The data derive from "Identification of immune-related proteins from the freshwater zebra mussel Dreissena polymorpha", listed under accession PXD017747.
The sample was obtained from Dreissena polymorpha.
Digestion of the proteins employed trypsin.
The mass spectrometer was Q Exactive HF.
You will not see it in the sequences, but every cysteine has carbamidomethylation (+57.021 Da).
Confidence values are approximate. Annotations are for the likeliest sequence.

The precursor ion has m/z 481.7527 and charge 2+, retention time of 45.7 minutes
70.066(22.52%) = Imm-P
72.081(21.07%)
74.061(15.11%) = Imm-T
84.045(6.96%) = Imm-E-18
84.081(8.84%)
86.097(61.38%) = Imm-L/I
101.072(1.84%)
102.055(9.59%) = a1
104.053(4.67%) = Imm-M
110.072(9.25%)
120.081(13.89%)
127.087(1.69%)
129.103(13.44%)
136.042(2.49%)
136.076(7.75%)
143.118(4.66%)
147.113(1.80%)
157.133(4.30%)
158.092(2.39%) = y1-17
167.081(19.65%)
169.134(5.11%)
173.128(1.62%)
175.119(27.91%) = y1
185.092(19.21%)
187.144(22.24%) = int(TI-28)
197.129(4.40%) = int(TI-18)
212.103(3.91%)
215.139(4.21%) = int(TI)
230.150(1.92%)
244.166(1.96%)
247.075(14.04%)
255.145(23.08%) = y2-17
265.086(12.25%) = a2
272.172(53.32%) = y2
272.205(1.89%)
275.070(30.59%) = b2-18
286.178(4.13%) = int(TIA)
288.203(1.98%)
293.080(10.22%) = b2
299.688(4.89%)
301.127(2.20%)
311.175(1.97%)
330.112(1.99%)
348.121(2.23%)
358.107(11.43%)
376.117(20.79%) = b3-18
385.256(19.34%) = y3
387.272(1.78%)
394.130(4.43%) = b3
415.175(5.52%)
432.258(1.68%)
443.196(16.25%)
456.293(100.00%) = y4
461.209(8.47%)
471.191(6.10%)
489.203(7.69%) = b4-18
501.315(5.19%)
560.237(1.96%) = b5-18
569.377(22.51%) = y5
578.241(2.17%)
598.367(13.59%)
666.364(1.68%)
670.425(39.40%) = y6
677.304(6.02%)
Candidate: EM[Dioxidation]TIAIPR
Estimated probability: 0.90
Modified residues: dioxidation on M2 | Elemental formula: C40H71N11O14S | Precursor error: +0.6 ppm | Bond coverage: 6 of 7 | Source protein: Platelet-derived growth factor (PDGF) family profile domain-containing protein (DPMN_116218, A0A9D4QTC7) | Taxon: Dreissena polymorpha